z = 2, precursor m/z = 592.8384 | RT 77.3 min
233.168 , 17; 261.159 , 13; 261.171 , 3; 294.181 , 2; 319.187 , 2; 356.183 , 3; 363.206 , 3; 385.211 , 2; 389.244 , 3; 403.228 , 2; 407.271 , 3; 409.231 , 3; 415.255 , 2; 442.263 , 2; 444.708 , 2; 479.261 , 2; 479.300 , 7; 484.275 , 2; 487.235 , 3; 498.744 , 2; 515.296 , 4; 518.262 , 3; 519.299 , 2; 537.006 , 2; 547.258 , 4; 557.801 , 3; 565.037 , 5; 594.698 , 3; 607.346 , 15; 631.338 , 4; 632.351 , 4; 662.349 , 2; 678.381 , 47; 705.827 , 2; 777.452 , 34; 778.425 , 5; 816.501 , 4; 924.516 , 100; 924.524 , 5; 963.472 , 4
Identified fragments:
261.159  y2
407.271  b4
607.346  b6
678.381  b7
777.452  b8
924.516  b9
Candidates:
* VLPPAEAVFNK: 0.55
Neutral mass: 1183.662 Da

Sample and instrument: Protease: trypsin. Analysis was carried out on timsTOF Pro.